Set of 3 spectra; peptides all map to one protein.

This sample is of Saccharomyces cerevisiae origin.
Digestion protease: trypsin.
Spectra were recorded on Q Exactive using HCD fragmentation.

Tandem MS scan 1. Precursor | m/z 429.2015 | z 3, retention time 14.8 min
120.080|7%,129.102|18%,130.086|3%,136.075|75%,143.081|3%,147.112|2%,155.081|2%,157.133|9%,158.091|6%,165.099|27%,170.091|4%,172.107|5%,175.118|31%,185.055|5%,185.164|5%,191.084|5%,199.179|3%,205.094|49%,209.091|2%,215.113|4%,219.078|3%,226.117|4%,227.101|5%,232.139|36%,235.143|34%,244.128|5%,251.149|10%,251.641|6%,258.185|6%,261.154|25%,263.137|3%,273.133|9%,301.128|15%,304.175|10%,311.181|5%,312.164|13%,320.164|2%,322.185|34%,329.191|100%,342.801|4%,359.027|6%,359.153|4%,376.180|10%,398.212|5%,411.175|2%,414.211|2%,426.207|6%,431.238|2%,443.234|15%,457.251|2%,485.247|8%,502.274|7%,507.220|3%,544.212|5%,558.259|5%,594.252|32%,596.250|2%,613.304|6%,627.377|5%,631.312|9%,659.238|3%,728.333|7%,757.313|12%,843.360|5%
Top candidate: ALHYQDDNPGR
Match probability: 99%
Fragment matches: 136.08 [Y immonium]; 155.08 [internal PG]; 157.13 [a2+]; 158.09 [y1-NH3+]; 165.10 [y3++]; 175.12 [y1+]; 215.11 [y2-NH3+]; 232.14 [y2+]; 251.15 [internal LH]; 273.13 [internal HY-CO]; 301.13 [internal HY]; 304.18 [b3-H2O+]; 311.18 [y3-H2O+]; 312.16 [y3-NH3+]; 322.19 [b3+]; 329.19 [y3+]; 414.21 [internal LHY]; 426.21 [y4-NH3+]; 443.23 [y4+]; 457.25 [a4+]; 485.25 [b4+]; 544.21 [internal HYQD]; 558.26 [y5+]; 613.30 [b5+]; 728.33 [b6+]; 843.36 [b7+]

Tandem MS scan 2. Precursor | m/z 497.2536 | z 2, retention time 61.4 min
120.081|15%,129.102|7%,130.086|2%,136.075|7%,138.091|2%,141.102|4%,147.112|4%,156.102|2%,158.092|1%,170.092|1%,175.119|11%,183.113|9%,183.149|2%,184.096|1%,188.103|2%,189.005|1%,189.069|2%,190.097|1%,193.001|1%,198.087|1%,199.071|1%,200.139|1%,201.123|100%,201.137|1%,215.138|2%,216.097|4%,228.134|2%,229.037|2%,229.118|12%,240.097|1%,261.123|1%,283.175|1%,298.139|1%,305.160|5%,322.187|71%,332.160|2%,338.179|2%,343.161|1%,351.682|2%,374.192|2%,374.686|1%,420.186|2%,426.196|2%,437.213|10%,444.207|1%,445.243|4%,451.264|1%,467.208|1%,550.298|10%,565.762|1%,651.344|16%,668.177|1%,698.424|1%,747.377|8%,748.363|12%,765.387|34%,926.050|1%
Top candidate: DLNTLDFR
Match probability: 99%
Fragment matches: 120.08 [F immonium]; 158.09 [y1-NH3+]; 175.12 [y1+]; 188.10 [internal NT-CO]; 198.09 [internal NT-H2O]; 200.14 [internal LN-CO]; 201.12 [a2+]; 215.14 [internal TL]; 216.10 [internal NT]; 228.13 [internal LN]; 229.12 [b2+]; 305.16 [y2-NH3+]; 322.19 [y2+]; 343.16 [b3+]; 374.19 [y6-H2O++]; 374.69 [y6-NH3++]; 420.19 [y3-NH3+]; 426.20 [b4-H2O+]; 437.21 [y3+]; 444.21 [b4+]; 550.30 [y4+]; 651.34 [y5+]; 747.38 [y6-H2O+]; 748.36 [y6-NH3+]; 765.39 [y6+]

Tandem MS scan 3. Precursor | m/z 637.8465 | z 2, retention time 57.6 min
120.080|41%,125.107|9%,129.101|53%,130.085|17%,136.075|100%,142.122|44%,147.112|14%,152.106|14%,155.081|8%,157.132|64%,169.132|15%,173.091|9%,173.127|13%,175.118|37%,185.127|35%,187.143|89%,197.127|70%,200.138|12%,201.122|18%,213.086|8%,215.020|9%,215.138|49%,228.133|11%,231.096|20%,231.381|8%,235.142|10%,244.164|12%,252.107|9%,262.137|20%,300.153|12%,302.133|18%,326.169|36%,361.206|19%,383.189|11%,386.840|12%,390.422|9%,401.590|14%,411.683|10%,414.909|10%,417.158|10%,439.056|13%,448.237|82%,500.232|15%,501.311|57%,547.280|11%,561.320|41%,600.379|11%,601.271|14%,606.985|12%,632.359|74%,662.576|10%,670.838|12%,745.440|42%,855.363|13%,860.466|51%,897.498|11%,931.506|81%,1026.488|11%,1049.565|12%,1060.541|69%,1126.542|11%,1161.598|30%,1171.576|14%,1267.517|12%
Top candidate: LTEADIAISVDK
Match probability: 99%
Fragment matches: 129.10 [y1-H2O+]; 130.09 [y1-NH3+]; 147.11 [y1+]; 157.13 [internal IA-CO]; 173.13 [internal IS-CO]; 185.13 [internal IA]; 187.14 [a2+]; 197.13 [b2-H2O+]; 201.12 [internal IS]; 213.09 [internal TE-H2O]; 215.14 [b2+]; 231.10 [internal TE]; 262.14 [y2+]; 300.15 [internal ADI]; 302.13 [internal TEA]; 326.17 [b3-H2O+]; 361.21 [y3+]; 417.16 [internal TEAD]; 448.24 [y4+]; 561.32 [y5+]; 632.36 [y6+]; 745.44 [y7+]; 860.47 [y8+]; 931.51 [y9+]; 1060.54 [y10+]; 1161.60 [y11+]

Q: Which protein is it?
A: 1-phosphatidylinositol 3-phosphate 5-kinase FAB1 (FAB1, P34756).